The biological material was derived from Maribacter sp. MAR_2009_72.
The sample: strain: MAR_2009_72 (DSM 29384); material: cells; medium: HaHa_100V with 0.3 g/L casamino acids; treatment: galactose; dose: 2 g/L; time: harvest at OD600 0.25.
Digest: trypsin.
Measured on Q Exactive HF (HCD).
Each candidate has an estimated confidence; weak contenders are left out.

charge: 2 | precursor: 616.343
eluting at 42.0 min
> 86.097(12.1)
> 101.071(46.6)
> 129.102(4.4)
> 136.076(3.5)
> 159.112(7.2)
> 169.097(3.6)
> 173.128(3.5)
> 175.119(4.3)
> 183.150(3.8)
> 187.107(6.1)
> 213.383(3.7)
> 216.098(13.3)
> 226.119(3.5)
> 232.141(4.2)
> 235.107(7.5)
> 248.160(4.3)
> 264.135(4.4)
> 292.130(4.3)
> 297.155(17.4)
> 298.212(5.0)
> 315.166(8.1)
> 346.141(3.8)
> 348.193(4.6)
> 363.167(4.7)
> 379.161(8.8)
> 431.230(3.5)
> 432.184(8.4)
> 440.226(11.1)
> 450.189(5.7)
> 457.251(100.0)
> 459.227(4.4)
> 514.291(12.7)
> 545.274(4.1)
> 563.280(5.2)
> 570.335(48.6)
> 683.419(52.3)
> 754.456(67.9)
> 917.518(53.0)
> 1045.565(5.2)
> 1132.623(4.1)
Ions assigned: 175.119: y1; 232.141: y2; 457.251: y4; 570.335: y5; 683.419: y6; 754.456: y7; 917.518: y8; 187.107: b2; 315.166: b3; 440.226: y4-NH3; 169.097: b2-H2O; 297.155: b3-H2O; 159.112: a2; 216.098: SQ internal; 226.119: PQ internal; 235.107: YA internal; 264.135: QY-CO internal; 292.130: QY internal; 298.212: ALL internal; 348.193: YAL internal; 363.167: QYA internal; 379.161: SQY internal; 86.097: imm. L/I; 101.071: imm. Q; 136.076: imm. Y
Best candidate: VSQYALLPQGR, 0.99
Mods: none; Elemental formula: C55H90N16O16; Monoisotopic mass: 1230.6721 Da; Share of listed intensity explained: 87%; Bond coverage: 8 of 10; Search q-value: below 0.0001; Precursor neutral mass: 1230.671 Da; Stretches of unproven order: V1-S2, P8-Q9